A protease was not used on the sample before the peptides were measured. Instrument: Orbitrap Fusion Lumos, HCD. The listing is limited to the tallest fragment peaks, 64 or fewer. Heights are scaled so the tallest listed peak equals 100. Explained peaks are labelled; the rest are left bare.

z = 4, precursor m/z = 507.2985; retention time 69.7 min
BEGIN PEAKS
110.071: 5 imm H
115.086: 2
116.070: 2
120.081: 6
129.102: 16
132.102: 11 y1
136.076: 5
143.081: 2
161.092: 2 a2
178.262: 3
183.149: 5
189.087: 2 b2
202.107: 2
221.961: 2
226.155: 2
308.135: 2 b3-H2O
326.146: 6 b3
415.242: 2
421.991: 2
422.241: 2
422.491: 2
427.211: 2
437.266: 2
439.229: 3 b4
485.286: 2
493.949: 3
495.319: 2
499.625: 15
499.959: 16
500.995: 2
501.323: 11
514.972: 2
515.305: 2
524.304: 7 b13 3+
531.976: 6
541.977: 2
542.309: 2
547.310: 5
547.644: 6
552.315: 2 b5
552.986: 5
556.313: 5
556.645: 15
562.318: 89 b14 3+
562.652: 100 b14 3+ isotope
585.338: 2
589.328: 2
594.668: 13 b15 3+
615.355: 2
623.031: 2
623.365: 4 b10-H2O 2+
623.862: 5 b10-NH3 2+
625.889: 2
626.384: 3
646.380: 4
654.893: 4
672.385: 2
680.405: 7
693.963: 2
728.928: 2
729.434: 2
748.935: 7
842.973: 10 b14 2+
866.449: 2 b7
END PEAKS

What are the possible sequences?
{"STHILQWLKRVHANPLL": "99%"}

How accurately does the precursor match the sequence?
Theoretical m/z 507.2982; mass error +0.6 ppm.